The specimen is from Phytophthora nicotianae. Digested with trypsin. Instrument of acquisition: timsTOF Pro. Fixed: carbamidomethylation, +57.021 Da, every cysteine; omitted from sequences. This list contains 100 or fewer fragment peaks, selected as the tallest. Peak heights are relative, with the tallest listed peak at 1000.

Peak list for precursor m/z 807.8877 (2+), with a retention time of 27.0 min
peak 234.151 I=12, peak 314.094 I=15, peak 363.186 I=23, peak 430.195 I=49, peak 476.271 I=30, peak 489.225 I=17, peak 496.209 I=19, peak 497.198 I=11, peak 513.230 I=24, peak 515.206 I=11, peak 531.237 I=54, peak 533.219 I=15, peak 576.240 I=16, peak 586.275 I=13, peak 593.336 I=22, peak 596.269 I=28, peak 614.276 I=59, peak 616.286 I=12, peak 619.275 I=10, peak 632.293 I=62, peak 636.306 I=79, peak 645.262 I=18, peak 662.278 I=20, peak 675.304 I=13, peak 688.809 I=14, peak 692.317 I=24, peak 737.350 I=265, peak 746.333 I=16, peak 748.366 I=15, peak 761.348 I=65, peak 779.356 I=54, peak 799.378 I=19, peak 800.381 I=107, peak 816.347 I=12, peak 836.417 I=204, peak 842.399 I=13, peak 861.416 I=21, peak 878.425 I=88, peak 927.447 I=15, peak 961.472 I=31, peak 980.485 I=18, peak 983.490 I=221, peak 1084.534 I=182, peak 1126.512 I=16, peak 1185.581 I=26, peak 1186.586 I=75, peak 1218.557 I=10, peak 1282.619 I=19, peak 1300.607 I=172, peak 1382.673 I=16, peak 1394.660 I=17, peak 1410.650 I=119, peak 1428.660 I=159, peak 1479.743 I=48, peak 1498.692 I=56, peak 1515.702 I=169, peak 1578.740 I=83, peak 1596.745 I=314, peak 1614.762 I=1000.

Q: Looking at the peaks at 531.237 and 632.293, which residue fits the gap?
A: The step is 101.056; threonine (T) has residue mass 101.048 and matches it.

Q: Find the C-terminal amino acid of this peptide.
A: K = lysine.

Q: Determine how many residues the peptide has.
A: Peptide length = 14 residues.

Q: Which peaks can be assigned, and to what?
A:
y3	363.19
b4	430.20
y4	476.27
b5-H2O	513.23
b5	531.24
b6-H2O	614.28
y5-NH3	619.28
b6	632.29
y5	636.31
y6	737.35
b7-H2O	761.35
b7	779.36
p-NH3++	799.38
y7	836.42
b8	878.43
b9-H2O	961.47
y8	983.49
y9	1084.53
y10	1185.58
y11	1300.61
y12-H2O	1410.65
y12	1428.66
y13	1515.70
p	1614.76

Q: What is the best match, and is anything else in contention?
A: VSQDTTFVTCLESK (99%)

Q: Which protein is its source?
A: Clathrin heavy chain (L915_08423, W2GVQ7), residues 303 to 316 (shared; other genes: 1).